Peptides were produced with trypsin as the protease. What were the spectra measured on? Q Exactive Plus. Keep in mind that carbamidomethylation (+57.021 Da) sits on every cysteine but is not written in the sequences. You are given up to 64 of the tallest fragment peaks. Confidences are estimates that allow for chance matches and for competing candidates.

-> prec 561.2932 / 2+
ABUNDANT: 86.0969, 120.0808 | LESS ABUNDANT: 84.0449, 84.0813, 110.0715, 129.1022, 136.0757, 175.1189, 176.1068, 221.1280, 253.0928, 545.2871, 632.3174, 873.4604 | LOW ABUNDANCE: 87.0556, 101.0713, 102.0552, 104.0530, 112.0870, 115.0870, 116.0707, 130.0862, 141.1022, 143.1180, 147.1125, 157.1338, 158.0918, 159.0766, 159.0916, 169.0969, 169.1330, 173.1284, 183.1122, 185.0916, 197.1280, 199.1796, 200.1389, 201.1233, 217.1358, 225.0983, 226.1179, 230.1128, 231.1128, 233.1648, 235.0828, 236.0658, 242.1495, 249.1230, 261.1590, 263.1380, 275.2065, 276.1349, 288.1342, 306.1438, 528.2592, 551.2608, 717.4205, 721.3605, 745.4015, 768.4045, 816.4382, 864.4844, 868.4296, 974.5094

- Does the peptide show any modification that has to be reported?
  No, nothing to report.

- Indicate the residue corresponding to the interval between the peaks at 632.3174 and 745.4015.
  The gap comes to 113.0841. The residue that fits is leucine or isoleucine (L/I), residue mass 113.0841.

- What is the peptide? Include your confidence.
  FTGALSPLCR
ID confidence: firm

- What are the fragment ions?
  86.0969: immonium L/I | 112.0870: immonium R-NH3 | 120.0808: immonium F | 158.0918: y1-NH3 | 159.0766: int TG | 173.1284: int LS-CO | 175.1189: y1 | 183.1122: int LS-H2O | 185.0916: int SP | 201.1233: int LS | 221.1280: a2 | 230.1128: int TGA | 231.1128: b2-H2O | 242.1495: int GAL | 249.1230: b2 | 288.1342: b3-H2O | 306.1438: b3 | 528.2592: y4-NH3 | 545.2871: y4 | 632.3174: y5 | 745.4015: y6 | 816.4382: y7 | 873.4604: y8 | 974.5094: y9

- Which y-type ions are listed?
  y1, y4, y5, y6, y7, y8 and y9.

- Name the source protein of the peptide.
  Maestro heat like repeat family member 1 (MROH1, A0AC11EQJ5), residues 534 to 543 (shared; other genes: 1).